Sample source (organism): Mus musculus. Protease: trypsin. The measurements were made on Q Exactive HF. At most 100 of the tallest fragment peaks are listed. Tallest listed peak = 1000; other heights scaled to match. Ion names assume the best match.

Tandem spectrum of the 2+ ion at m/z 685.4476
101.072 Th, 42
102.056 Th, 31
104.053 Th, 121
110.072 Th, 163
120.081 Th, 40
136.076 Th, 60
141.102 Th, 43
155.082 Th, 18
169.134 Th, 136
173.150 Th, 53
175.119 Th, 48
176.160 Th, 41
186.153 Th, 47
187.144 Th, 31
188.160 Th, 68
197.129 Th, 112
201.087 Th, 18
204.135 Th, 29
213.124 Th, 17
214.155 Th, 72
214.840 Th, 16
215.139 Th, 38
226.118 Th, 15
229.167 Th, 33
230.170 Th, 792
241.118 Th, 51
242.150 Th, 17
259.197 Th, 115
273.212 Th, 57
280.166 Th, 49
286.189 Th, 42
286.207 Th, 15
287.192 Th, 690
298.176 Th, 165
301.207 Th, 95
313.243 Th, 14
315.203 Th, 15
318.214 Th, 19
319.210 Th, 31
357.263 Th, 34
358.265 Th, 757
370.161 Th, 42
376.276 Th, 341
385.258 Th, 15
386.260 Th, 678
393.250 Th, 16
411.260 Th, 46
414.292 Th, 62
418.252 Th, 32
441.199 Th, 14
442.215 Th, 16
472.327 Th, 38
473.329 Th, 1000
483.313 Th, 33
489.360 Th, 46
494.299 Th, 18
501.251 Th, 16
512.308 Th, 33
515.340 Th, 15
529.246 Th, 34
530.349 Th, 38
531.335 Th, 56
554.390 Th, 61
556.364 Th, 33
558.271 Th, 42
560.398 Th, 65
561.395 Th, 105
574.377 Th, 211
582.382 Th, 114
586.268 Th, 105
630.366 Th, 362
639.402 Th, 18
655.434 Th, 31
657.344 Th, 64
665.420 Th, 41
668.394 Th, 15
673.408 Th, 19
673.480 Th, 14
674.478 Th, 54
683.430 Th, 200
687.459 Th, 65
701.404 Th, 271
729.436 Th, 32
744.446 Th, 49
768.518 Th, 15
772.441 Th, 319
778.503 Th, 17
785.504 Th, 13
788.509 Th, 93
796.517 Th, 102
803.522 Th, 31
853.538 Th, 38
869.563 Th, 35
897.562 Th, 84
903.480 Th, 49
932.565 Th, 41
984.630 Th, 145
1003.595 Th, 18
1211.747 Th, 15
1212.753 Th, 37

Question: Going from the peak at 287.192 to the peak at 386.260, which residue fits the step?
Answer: Observed 99.068, residue mass 99.068, matched to valine (V).

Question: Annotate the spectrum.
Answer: 169.134 = int(VP-CO); 187.144 = int(TL-CO); 197.129 = int(VP); 215.139 = int(TL); 230.170 = whole tag; 259.197 = a1; 280.166 = int(PVT-H2O); 287.192 = b1; 298.176 = int(PVT); 358.265 = a2; 376.276 = y1; 386.260 = b2; 411.260 = int(PVTL); 473.329 = y2; 483.313 = b3; 512.308 = int(PVTLT); 554.390 = a4; 556.364 = y3-H2O; 574.377 = y3; 582.382 = b4; 655.434 = a5; 665.420 = b5-H2O; 683.430 = b5; 687.459 = y4; 768.518 = a6; 778.503 = b6-H2O; 788.509 = y5; 796.517 = b6; 869.563 = y6-H2O; 897.562 = b7; 984.630 = y7

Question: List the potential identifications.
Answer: (+229.16)-GVPVTLTPK(+229.16) (very strong)

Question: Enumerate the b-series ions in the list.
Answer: b1, b2, b3, b4, b5, b6 and b7.

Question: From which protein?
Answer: Nascent polypeptide-associated complex subunit alpha, muscle-specific form (Naca, P70670), residues 1265 to 1273.